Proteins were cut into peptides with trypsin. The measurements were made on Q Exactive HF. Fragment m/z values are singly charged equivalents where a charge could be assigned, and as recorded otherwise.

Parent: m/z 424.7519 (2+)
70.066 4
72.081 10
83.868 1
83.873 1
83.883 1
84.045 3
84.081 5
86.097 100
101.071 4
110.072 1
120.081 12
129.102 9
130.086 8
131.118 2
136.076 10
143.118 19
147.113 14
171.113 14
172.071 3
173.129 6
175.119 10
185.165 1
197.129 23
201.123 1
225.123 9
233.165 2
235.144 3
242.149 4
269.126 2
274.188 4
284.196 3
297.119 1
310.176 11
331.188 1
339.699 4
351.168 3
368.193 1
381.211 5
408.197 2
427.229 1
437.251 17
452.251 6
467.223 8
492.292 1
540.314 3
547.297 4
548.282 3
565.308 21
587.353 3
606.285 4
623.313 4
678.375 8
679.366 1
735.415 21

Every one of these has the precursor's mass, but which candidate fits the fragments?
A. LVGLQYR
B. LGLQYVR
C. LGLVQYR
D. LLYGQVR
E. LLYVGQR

B - LGLQYVR. Tally of matched b and y ions: 2 for A, 8 for B, 6 for C, 3 for D and 2 for E.

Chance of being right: 0.99
Peak assignments: imm. V = 72.08 | imm. Q-NH3 = 84.05 | imm. L/I = 86.10 | imm. Q = 101.07 | imm. Y = 136.08 | a2 = 143.12 | b2 = 171.11 | y1 = 175.12 | int LQ = 242.15 | y2 = 274.19 | b3 = 284.20 | y5-NH3++ = 331.19 | y5++ = 339.70 | y3 = 437.25 | y4-H2O = 547.30 | y4-NH3 = 548.28 | y4 = 565.31 | y6 = 735.42